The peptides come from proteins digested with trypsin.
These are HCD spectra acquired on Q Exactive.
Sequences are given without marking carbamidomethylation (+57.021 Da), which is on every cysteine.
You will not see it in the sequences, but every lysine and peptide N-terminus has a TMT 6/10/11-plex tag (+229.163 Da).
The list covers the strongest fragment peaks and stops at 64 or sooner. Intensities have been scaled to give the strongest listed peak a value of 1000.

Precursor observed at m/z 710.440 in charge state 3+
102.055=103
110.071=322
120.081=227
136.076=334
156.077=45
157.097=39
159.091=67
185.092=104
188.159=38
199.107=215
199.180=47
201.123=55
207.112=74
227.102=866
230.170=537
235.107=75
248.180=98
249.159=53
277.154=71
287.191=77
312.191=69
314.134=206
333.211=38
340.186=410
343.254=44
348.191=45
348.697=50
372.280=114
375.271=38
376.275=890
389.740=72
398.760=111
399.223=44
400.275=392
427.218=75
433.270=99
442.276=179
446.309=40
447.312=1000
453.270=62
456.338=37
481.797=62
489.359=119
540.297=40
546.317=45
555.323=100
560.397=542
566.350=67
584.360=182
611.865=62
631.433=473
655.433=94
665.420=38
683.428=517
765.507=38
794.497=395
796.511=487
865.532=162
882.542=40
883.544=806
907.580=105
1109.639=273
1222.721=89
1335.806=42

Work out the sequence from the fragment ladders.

The precursor at m/z 710.440, charge 3+, has a neutral mass of 2128.298 Da.

Series: y; read from: C-terminus; start: water plus a proton (19.018):
y1 376.275: +357.257 = K(+229.16)
y2 447.312: +71.037 = A
y3 560.397: +113.085 = L/I
y4 631.433: +71.036 = A
y5 794.497: +163.064 = Y
y6 907.580: +113.083 = L/I
Delta (MH+ - last y): 1221.73 = a gap (residues unknown)

Starting from a proton (1.007), the b series reads from the N-terminus:
b1 287.191: +286.184 = G with the terminal +229.16
b2 400.275: +113.084 = L/I
b4 584.360: +184.085 = a gap that fits P + S (order open)
b5 683.428: +99.068 = V
b6 796.511: +113.083 = L/I
b7 883.544: +87.033 = S
b9 1109.639: +226.095 = a gap that fits E + P (order open)
b10 1222.721: +113.082 = L/I
b11 1335.806: +113.085 = L/I

These singly charged ions give only part of the sequence: GL<gap 184.085>VLS<gap 226.095>LLYALAK. Each L may be isoleucine.

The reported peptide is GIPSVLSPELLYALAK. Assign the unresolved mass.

PS accounts for the 184.085 gap (calc. 184.085).
PE accounts for the 226.095 gap (calc. 226.095).
The peptide's calculated mass is 2128.291 Da.

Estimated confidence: near certain, 99%
Assigned peaks: 376.275 [y1]; 447.312 [y2]; 560.397 [y3]; 631.433 [y4]; 794.497 [y5]; 907.580 [y6]; 287.191 [b1]; 400.275 [b2]; 584.360 [b4]; 683.428 [b5]; 796.511 [b6]; 883.544 [b7]; 1109.639 [b9]; 1222.721 [b10]; 1335.806 [b11]; 566.350 [b4-H2O]; 665.420 [b5-H2O]; 372.280 [a2]; 655.433 [a5]; 157.097 [int PS-CO]; 185.092 [int PS]; 199.107 [int PE-CO]; 201.123 [int LS]; 207.112 [int YA-CO]; 227.102 [int PE]; 235.107 [int YA]; 249.159 [int LY-CO]; 277.154 [int LY]; 314.134 [int SPE]; 340.186 [int PEL]; 348.191 [int LYA]; 427.218 [int LSPE]; 453.270 [int PELL]; 102.055 [Imm-E]; 136.076 [Imm-Y]; 230.170 [cleaved tag]